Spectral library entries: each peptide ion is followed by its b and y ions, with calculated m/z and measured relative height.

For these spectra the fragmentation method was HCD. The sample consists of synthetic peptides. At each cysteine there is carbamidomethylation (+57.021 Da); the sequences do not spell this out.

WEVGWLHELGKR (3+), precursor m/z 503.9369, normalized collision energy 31
175.119	170	y1+
303.214	20	y2+
316.129	260	b2+
360.235	140	y3+
370.214	270	y6++
415.198	20	b3+
426.756	230	y7++
472.219	20	b4+
473.319	240	y4+
519.796	130	y8++
548.307	639	y9++
597.841	999	y10++
602.362	360	y5+
662.362	490	y11++
739.421	450	y6+
852.505	200	y7+
1038.584	20	y8+
1095.606	60	y9+

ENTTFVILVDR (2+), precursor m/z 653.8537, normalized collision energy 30
175.119	270	y1+
244.093	200	b2+
290.146	150	y2+
345.140	90	b3+
389.214	260	y3+
446.188	30	b4+
502.298	599	y4+
615.382	979	y5+
714.451	999	y6+
861.519	909	y7+
962.567	450	y8+
1063.615	320	y9+

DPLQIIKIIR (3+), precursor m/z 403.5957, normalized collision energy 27
175.119	114	y1+
201.147	43	y3++
213.087	143	b2+
265.195	143	y4++
288.203	171	y2+
321.737	114	y5++
326.171	43	b3+
378.279	171	y6++
401.287	457	y3+
442.308	556	y7++
454.230	86	b4+
498.850	999	y8++
529.382	500	y4+
547.376	228	y9++
567.314	86	b5+
642.466	314	y5+
755.550	371	y6+
883.609	71	y7+

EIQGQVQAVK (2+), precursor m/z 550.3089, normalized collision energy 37
147.113	639	y1+
243.134	150	b2+
246.181	320	y2+
317.218	619	y3+
371.193	40	b3+
429.246	60	y8++
445.277	559	y4+
544.345	539	y5+
672.404	110	y6+
729.425	999	y7+
857.484	300	y8+

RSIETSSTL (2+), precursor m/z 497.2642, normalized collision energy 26
132.102	480	y1+
233.150	589	y2+
294.161	90	b5++
320.182	50	y3+
337.677	30	b6++
357.224	40	b3+
407.214	30	y4+
486.267	240	b4+
508.261	30	y5+
587.315	220	b5+
674.347	649	b6+
761.379	849	b7+
862.427	999	b8+